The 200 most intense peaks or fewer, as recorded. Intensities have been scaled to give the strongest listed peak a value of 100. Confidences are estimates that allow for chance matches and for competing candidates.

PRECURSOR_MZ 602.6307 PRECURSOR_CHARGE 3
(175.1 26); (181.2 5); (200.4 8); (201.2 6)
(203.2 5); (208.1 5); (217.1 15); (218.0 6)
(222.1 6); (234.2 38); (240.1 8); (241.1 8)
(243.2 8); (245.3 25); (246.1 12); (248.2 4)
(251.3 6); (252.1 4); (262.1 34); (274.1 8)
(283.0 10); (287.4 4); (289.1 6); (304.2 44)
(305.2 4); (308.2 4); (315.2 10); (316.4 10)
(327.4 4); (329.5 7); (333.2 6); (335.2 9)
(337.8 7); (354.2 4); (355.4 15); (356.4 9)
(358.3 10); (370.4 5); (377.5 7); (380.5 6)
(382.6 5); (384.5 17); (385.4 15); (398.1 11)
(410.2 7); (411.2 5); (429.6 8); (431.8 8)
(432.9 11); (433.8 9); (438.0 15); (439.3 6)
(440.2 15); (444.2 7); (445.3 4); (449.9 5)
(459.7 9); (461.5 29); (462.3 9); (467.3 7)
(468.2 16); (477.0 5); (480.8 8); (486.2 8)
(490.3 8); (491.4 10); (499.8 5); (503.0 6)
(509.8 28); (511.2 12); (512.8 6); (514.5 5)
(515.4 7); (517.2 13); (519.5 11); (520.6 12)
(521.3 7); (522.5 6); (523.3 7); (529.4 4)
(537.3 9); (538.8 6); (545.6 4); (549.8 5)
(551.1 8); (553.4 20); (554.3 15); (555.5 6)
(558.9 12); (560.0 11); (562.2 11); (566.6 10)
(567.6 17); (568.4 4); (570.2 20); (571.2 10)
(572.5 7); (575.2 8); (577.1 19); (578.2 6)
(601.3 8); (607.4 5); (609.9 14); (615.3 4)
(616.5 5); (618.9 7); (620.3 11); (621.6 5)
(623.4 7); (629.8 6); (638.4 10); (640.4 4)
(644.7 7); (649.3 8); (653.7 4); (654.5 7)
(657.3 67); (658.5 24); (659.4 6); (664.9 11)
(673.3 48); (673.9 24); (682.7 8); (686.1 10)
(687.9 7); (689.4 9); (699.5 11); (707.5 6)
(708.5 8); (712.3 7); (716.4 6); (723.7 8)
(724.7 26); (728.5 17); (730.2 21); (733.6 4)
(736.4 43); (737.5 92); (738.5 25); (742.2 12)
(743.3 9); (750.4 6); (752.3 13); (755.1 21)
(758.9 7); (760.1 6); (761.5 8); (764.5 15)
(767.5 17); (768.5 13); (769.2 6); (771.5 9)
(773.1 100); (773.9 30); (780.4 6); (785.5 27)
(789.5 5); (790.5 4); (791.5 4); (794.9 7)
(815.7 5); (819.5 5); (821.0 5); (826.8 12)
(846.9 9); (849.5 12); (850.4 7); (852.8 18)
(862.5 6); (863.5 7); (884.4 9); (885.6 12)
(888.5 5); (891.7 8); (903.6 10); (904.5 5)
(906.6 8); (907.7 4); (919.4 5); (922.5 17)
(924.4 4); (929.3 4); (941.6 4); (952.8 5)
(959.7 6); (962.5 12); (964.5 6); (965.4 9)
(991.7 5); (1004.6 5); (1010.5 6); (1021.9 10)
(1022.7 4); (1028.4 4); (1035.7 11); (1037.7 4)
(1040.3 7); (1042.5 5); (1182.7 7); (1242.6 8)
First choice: NFAKYFLHQSHEER
ID confidence: confident
Formula: C82H116N24O23; Calculated monoisotopic mass: 1804.8645 Da; Error: +3.2 ppm; Matched intensity: 24%; Backbone bonds with an ion: 10 of 13; Neutral mass: 1804.870 Da; Stretches of unproven order: N1-F2, S10-E12
Peak assignments:
175.1,y1 +R
304.2,y2 +E
657.3,y5 +SHE
785.5,y6 +Q
1182.7,y9 +FLH
673.3,y10++ +Y
737.5,y11++ +K
773.1,y12++ +A
262.1,b2 +NF
333.2,b3 +A
771.5,b6 +KYF
884.4,b7 +L
315.2,b3-H2O
234.2,a2
658.5,y5 13C

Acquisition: Biological source: Sus scrofa domesticus. The study characterises the proteomes of boar epididymal spermatozoa, ejaculated spermatozoa and seminal plasma to identify seminal plasma proteins bound to ejaculated sperm. Pooled samples from several boars were separated by SDS-PAGE into 20 gel bands each, and each band was analysed by nanoLC-MS/MS, in technical triplicate for the sperm samples. SDS protein extraction, SDS-PAGE (4-20%) cut into 20 bands, in-gel digestion, C18 zip-tip cleanup; nanoLC (PepMap C18 50 cm, 90 min gradient) on LTQ Orbitrap Velos, positive DDA top-20 CID. Sample details: strain: Pietrain; material: epididymal spermatozoa; health: mature fertile; fraction: gel band 15; extract: SDS extraction, SDS-PAGE in-gel tryptic digest. Proteolysis was carried out with trypsin. The peptide ions were fragmented by CID; the mass spectrometer was LTQ Orbitrap Velos. Fragments were measured at unit resolution, so match them within 0.5 m/z.